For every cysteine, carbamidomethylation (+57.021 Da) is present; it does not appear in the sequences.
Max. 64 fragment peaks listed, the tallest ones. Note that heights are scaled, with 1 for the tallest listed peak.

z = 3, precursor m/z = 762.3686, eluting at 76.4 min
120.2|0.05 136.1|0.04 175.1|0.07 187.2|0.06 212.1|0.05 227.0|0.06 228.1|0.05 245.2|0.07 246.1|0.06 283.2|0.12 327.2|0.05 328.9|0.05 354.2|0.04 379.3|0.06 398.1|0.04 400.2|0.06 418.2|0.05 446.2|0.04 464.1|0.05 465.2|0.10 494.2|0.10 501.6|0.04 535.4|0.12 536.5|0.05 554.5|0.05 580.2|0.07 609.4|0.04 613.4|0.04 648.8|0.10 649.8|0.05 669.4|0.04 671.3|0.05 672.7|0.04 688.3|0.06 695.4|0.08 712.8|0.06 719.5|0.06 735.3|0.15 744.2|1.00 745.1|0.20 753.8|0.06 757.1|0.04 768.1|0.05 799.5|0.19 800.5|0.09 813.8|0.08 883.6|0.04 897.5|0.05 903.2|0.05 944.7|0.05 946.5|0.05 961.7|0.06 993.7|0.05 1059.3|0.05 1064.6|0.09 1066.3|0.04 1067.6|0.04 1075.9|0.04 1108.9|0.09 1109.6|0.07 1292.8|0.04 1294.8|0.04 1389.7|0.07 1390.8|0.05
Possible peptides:
* MQADPNAAPPALDDETLAFAAR (high)
Mods: none
Chemical formula: C98H153N27O34S
Calculated monoisotopic mass: 2284.0794 Da
Precursor error: +2.0 ppm
Explained intensity: 41%
Backbone bonds with an ion: 7 of 21
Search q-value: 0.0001
Order taken from the database: M1-D4, P5-A8, P9-A11, D13-T16, A18-A21
Peaks accounted for:
ion	m/z
y1	175.1
y5	535.4
y6	648.8
y10	1108.9
y14++	744.2
b4	446.2
b8	799.5
b11	1064.6
y14-H2O++	735.3
F immonium	120.2
y5 13C	536.5
y6 13C	649.8
b8 13C	800.5

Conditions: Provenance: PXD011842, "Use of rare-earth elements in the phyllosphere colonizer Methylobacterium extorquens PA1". The sample comes from Methylorubrum extorquens PA1. Sample conditions: strain: PA1; material: bacterial cells. Peptides were produced with trypsin as the protease. Fragmentation was carried out by HCD, with Orbitrap Fusion as the instrument. MS2 resolution: low (0.5 m/z tolerance).